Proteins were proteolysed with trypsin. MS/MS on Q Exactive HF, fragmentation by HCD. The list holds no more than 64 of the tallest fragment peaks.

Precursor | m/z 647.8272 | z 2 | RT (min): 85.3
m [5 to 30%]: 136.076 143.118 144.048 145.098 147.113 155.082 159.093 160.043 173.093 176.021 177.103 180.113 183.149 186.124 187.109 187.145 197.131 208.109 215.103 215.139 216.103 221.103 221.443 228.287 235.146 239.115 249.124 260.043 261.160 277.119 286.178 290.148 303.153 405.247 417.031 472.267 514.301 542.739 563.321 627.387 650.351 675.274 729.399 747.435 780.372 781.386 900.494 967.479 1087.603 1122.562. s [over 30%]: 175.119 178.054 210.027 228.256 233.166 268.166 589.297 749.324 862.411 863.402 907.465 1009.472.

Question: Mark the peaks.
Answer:
175.119	y1+ +R
290.148	y2+ +D
589.297	y5+ +GIE
749.324	y6+ +C[Carbamidomethyl]
862.411	y7+ +I
1009.472	y8+ +F
1122.562	y9+ +L
173.093	b2+ +AT
286.178	b3+ +L
155.082	b2-H2O+
268.166	b3-H2O+
145.098	a2+

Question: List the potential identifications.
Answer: ATLFIC[Carbamidomethyl]GIEDR [confident, 99%]

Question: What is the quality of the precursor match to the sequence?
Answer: Calculation gives m/z 647.8266, hence an error of +0.9 ppm.